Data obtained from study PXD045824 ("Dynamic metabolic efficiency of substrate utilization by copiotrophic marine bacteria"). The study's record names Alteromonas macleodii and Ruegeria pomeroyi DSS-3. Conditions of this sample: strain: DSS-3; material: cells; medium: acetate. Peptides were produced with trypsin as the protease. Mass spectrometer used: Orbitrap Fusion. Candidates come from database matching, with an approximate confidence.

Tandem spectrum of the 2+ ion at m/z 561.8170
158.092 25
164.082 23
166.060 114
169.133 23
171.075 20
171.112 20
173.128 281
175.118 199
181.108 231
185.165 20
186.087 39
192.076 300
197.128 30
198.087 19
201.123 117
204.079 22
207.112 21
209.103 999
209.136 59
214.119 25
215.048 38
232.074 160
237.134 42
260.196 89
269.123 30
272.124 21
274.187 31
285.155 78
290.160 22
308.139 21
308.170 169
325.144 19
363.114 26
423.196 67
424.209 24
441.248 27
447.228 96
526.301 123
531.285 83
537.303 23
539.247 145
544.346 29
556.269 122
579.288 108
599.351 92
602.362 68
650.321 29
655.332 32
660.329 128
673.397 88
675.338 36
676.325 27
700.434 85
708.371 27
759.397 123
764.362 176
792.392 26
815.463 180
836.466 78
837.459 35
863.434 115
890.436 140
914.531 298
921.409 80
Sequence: AHVDGVANVIK
Chance of being right: 99%
Modifications: none
Formula: C49H83N15O15
Backbone bonds with an ion: 8 of 10
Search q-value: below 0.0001
From protein: Histidinol-phosphate aminotransferase (hisC, Q5LNM6)
Residues: 21-31
Neutral mass: 1121.619 Da
Order not shown by the fragments: G5-V6, I10-K11
Assignments:
158.092 25 AN-CO internal
164.082 23 n/a
166.060 114 n/a
169.133 23 n/a
171.075 20 n/a
171.112 20 VA internal
173.128 281 n/a
175.118 199 n/a
181.108 231 a2
185.165 20 n/a
186.087 39 AN internal
192.076 300 n/a
197.128 30 n/a
198.087 19 n/a
201.123 117 n/a
204.079 22 n/a
207.112 21 n/a
209.103 999 b2
209.136 59 n/a
214.119 25 NV internal
215.048 38 n/a
232.074 160 n/a
237.134 42 HV internal
260.196 89 y2
269.123 30 n/a
272.124 21 VDG internal
274.187 31 n/a
285.155 78 VAN internal
290.160 22 b3-H2O
308.139 21 n/a
308.170 169 b3
325.144 19 n/a
363.114 26 n/a
423.196 67 b4
424.209 24 n/a
441.248 27 n/a
447.228 96 n/a
526.301 123 y10^2+
531.285 83 n/a
537.303 23 n/a
539.247 145 n/a
544.346 29 y5
556.269 122 n/a
579.288 108 b6
599.351 92 n/a
602.362 68 n/a
650.321 29 b7
655.332 32 n/a
660.329 128 n/a
673.397 88 n/a
675.338 36 n/a
676.325 27 n/a
700.434 85 y7
708.371 27 n/a
759.397 123 n/a
764.362 176 b8
792.392 26 n/a
815.463 180 y8
836.466 78 n/a
837.459 35 n/a
863.434 115 b9
890.436 140 n/a
914.531 298 y9
921.409 80 n/a
Further peaks fit a co-eluting peptide: AC[Carbamidomethyl]MVEVAGER, 2+, precursor 561.26. Ions: y1 175.12, b2 232.07, b3 363.11, y5 531.29, y6 660.33, y7 759.40, y8 890.44